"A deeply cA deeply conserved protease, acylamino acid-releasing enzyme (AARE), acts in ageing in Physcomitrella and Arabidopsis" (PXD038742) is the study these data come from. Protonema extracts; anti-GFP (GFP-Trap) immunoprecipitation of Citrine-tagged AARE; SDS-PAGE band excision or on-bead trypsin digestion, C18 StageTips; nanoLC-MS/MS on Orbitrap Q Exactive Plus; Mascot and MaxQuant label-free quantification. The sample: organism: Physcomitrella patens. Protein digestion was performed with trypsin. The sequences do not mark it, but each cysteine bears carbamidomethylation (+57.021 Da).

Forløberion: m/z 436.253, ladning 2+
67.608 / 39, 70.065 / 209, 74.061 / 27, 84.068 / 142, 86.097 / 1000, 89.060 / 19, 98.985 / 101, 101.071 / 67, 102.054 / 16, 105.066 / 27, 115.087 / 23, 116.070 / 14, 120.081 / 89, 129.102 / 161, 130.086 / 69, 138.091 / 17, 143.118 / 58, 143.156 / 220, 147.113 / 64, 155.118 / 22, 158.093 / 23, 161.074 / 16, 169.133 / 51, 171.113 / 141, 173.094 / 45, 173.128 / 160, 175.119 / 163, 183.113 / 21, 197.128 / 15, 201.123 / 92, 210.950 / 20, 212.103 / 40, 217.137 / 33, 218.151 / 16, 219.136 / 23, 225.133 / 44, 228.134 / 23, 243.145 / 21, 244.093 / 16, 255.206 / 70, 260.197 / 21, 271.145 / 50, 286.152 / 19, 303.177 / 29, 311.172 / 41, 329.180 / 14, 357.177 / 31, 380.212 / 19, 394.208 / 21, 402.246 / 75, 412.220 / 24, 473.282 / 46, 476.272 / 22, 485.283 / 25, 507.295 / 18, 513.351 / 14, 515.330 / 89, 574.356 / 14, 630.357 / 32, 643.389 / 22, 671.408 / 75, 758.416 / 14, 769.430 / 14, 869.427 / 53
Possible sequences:
1) IGADIVQR (confident)
Formula: C37H66N12O12
Calculated mass: 870.4923 Da
Share of listed intensity explained: 42%
Cleavages seen: 7 of 7
Neutral mass: 870.491 Da
Residues the ladder does not order: none
Annotation:
67.608 / 39 = unassigned, 70.065 / 209 = unassigned, 74.061 / 27 = unassigned, 84.068 / 142 = unassigned, 86.097 / 1000 = L/I immonium, 89.060 / 19 = unassigned, 98.985 / 101 = unassigned, 101.071 / 67 = Q immonium, 102.054 / 16 = unassigned, 105.066 / 27 = unassigned, 115.087 / 23 = unassigned, 116.070 / 14 = unassigned, 120.081 / 89 = unassigned, 129.102 / 161 = unassigned, 130.086 / 69 = unassigned, 138.091 / 17 = unassigned, 143.118 / 58 = a2, 143.156 / 220 = unassigned, 147.113 / 64 = unassigned, 155.118 / 22 = unassigned, 158.093 / 23 = y1-NH3, 161.074 / 16 = unassigned, 169.133 / 51 = unassigned, 171.113 / 141 = b2, 173.094 / 45 = unassigned, 173.128 / 160 = unassigned, 175.119 / 163 = y1, 183.113 / 21 = unassigned, 197.128 / 15 = unassigned, 201.123 / 92 = unassigned, 210.950 / 20 = unassigned, 212.103 / 40 = unassigned, 217.137 / 33 = unassigned, 218.151 / 16 = unassigned, 219.136 / 23 = unassigned, 225.133 / 44 = unassigned, 228.134 / 23 = unassigned, 243.145 / 21 = unassigned, 244.093 / 16 = internal GAD, 255.206 / 70 = unassigned, 260.197 / 21 = unassigned, 271.145 / 50 = unassigned, 286.152 / 19 = y2-NH3, 303.177 / 29 = y2, 311.172 / 41 = unassigned, 329.180 / 14 = a4, 357.177 / 31 = b4, 380.212 / 19 = unassigned, 394.208 / 21 = unassigned, 402.246 / 75 = y3, 412.220 / 24 = unassigned, 473.282 / 46 = unassigned, 476.272 / 22 = unassigned, 485.283 / 25 = unassigned, 507.295 / 18 = unassigned, 513.351 / 14 = unassigned, 515.330 / 89 = y4, 574.356 / 14 = unassigned, 630.357 / 32 = y5, 643.389 / 22 = unassigned, 671.408 / 75 = unassigned, 758.416 / 14 = y7, 769.430 / 14 = unassigned, 869.427 / 53 = unassigned